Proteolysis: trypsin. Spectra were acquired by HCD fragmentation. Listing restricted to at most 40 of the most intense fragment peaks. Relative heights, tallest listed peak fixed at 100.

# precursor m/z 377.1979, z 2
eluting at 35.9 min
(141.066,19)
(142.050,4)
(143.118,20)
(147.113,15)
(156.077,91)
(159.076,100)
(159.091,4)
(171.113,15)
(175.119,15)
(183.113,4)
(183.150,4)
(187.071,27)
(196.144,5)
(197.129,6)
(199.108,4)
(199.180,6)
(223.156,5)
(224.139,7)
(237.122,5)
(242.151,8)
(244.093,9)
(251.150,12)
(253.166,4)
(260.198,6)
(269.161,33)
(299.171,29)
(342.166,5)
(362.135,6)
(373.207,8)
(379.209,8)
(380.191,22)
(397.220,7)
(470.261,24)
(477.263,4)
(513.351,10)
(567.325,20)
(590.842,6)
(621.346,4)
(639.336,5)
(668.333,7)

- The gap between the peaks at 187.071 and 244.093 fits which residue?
  Subtraction gives 57.022, which matches the residue mass of glycine (G) (57.021).

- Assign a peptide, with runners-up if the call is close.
    DAGLQLH - high

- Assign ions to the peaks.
  156.077: y1, 269.161: y2, 397.220: y3, 567.325: y5, 187.071: b2, 244.093: b3, 251.150: y2-H2O, 379.209: y3-H2O, 380.191: y3-NH3, 159.076: a2, 143.118: internal-GL-CO, 171.113: internal-GL, 242.151: internal-LQ, 299.171: internal-GLQ